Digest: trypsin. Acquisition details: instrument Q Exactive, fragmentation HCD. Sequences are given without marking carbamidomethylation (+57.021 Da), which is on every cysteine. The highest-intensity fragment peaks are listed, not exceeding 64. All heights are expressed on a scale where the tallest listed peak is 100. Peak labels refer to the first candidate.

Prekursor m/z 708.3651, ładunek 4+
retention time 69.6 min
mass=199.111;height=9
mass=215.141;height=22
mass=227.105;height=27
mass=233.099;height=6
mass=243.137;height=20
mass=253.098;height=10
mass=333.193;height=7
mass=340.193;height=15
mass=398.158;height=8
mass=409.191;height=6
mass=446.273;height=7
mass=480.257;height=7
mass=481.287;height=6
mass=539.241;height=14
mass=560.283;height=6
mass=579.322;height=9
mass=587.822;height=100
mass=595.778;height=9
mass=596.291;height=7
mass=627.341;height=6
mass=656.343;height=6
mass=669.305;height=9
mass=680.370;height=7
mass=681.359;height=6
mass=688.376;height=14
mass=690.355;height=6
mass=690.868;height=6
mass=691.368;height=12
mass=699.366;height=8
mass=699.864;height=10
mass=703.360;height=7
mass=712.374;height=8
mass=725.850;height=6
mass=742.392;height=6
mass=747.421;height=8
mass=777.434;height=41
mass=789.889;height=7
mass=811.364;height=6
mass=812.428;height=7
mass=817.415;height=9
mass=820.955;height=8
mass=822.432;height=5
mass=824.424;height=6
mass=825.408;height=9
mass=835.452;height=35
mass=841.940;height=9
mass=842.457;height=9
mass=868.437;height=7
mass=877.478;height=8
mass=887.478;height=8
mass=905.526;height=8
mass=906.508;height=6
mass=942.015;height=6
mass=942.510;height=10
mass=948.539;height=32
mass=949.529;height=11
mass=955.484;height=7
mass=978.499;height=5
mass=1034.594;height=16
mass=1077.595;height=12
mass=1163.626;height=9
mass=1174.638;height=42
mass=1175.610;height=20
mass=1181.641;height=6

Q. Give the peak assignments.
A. y6 at 777.434; y15 2+ iso1 at 942.510; y9-H2O at 1163.626; b14 2+ at 825.408; b10 2+ at 595.778; y4 at 579.322; b11 2+ at 669.305; y14 2+ at 877.478; y7 at 905.526; y13 2+ at 820.955; y17 3+ at 712.374; b3 at 398.158; y12 2+ at 747.421; y13-NH3 2+ at 812.428; y5 at 680.370; b13 2+ at 789.889; y9 at 1181.641; b12 2+ at 725.850; y11 2+ at 690.868; a2 at 233.099; y15 2+ at 942.015

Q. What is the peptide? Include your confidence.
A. MEHVQADHELFLQAFEKPTQIYR [near certain, 99%]

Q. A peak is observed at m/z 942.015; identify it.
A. The annotation at m/z 942.015 is y15 2+, which stands for the last 15 residues (ELFLQAFEKPTQIYR), charge 2+.

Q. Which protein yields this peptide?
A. Polycomb protein SUZ12 (SUZ12, Q15022), residues 76 to 98.

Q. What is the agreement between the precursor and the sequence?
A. Referenced to the computed m/z of 708.3550, the error is +14.3 ppm.